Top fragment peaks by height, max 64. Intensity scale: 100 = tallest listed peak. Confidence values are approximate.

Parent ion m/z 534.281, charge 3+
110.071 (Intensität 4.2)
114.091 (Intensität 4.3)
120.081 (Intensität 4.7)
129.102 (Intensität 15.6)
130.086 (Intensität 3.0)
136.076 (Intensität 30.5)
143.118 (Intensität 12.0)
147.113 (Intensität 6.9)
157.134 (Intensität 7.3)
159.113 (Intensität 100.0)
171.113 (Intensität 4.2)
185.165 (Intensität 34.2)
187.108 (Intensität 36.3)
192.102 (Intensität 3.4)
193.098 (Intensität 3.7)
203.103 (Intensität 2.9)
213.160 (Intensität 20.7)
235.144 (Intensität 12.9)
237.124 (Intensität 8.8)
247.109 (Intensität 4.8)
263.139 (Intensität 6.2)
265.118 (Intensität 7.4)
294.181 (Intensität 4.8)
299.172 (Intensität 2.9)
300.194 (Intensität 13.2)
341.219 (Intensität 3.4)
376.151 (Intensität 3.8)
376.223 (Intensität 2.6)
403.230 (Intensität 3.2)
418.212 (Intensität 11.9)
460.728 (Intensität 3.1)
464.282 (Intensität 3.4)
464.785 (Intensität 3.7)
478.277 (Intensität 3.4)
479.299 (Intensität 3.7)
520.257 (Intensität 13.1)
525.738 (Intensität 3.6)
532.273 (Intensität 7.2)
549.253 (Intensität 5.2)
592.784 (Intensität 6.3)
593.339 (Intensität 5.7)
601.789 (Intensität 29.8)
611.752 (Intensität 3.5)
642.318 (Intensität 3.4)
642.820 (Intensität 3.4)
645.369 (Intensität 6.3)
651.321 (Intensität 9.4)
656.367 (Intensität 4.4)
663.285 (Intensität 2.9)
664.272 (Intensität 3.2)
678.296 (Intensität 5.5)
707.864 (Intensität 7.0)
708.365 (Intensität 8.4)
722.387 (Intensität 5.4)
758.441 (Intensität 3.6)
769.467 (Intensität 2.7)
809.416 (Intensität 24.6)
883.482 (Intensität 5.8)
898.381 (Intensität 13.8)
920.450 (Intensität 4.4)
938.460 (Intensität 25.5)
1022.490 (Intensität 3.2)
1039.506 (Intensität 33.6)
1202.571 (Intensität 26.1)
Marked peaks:
147.11,y1 +K
294.18,y2 +F
479.30,y4 +GK
593.34,y5 +N
722.39,y6 +E
809.42,y7 +S
938.46,y8 +E
1039.51,y9 +T
520.26,y9^2
1202.57,y10 +Y
601.79,y10^2
651.32,y11^2 +V
707.86,y12^2 +L
187.11,b2 +SV
300.19,b3 +L
129.10,y1-H2O
130.09,y1-NH3
920.45,y8-H2O
460.73,y8-H2O^2
592.78,y10-H2O^2
642.32,y11-H2O^2
159.11,a2
185.17,internal VL-CO
213.16,internal VL
235.14,internal VY-CO
237.12,internal YT-CO
247.11,internal YT-H2O
263.14,internal VY
265.12,internal YT
376.22,internal LVY
120.08,immonium F
136.08,immonium Y
642.82,y11-H2O^2 M+1
708.37,y12^2 M+1
Best candidate: SVLVYTESENGKFK
Probability correct: 99%
Next best: nothing close
Modifications: none; Chemical formula: C72H113N17O24; Intensity explained: 78%; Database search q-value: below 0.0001; Protein: Electron transfer flavoprotein alpha subunit (Celly_1954, F0RD75); Species: Cellulophaga lytica

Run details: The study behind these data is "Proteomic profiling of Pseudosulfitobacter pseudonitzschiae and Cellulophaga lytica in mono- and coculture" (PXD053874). The study's record names Cellulophaga lytica and Pseudosulfitobacter pseudonitzschiae. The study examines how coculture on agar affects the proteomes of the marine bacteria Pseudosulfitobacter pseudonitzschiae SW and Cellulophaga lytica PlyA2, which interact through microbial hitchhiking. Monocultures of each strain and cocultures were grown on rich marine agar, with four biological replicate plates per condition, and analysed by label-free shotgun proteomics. The sample: material: cells from agar colonies; medium: RMAR agar (1.2% agar). Digested with trypsin. Instrument: Orbitrap Exploris 480 (fragmentation by HCD).